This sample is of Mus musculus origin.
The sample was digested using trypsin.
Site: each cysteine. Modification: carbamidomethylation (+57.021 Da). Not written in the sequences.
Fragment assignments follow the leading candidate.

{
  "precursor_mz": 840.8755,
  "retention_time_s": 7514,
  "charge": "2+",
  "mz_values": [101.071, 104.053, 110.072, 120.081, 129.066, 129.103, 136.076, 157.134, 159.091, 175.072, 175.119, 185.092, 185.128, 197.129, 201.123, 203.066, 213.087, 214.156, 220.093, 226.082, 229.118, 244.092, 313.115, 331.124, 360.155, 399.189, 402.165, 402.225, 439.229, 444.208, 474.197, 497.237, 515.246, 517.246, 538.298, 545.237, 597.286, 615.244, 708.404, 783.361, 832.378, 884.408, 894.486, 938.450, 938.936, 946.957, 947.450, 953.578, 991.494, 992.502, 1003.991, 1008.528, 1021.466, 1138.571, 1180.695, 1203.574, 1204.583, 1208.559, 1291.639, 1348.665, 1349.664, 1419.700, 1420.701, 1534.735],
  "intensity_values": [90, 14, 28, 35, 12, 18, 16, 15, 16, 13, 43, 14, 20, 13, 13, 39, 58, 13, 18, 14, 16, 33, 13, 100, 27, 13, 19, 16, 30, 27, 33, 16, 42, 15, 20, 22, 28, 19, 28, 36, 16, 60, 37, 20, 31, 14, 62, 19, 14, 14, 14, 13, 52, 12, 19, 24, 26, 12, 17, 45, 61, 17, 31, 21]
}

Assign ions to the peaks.
175.119 y1 +R, 597.286 y5, 783.361 y6 +W, 884.408 y7 +T, 1021.466 y8 +H, 229.118 b2 +ID, 360.155 b3 +M, 474.197 b4 +N, 201.123 a2, 104.053 M immonium, 110.072 H immonium, 120.081 F immonium, 159.091 W immonium

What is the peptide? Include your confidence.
{"IDMNWHTWGMFSR": "secure"}

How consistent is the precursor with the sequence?
+1.6 ppm, based on a calculated m/z of 840.8741.

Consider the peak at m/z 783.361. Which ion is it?
m/z: 783.361 | Ion: y6 | Description: the last 6 residues (WGMFSR), charge 1+

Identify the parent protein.
Sucrase-isomaltase, intestinal (Mgam, A0A571BF69), residues 1118 to 1130.

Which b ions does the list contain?
b2, b3 and b4.